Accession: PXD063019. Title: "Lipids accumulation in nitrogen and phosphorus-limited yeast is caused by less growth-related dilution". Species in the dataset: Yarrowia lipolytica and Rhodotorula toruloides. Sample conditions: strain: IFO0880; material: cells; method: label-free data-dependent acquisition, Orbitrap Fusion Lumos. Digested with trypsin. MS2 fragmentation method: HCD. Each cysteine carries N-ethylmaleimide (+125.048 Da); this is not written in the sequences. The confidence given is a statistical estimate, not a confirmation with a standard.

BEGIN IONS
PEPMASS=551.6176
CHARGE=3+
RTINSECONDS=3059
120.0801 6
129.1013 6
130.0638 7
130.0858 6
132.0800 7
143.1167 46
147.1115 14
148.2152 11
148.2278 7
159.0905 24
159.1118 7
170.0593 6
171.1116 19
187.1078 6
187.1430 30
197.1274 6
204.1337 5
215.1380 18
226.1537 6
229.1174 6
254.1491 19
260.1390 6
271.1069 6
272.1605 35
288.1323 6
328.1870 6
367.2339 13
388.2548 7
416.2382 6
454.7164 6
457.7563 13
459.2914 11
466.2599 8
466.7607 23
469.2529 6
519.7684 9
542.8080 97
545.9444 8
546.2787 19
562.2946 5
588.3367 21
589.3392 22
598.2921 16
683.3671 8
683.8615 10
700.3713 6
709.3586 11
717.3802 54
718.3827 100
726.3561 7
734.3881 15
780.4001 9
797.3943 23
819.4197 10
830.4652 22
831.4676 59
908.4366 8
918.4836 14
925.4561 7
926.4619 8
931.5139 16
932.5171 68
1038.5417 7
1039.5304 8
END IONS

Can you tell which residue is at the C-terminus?
Residue: lysine (K).

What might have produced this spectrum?
WTDLVLQAQEGHAGK - 0.99

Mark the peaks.
129.1013,y1-18
130.0858,y1-17
147.1115,y1
159.0905,imm(W)
187.1078,y2-17
204.1337,y2
260.1390,a2
288.1323,b2
454.7164,y9-17^2
469.2529,y5
519.7684,y10^2
545.9444,precursor-17^3
598.2921,y6
683.3671,y13^2
726.3561,y7
797.3943,y8
908.4366,y9-17
925.4561,y9
926.4619,y9+i
1038.5417,y10
Likely co-fragmented peptide: GLTLEEAGAIK [z=2] - b2 171.1116, b3 272.1605, y4 388.2548, y5 459.2914, y6 588.3367, y7 717.3802, y8 830.4652, y9 931.5139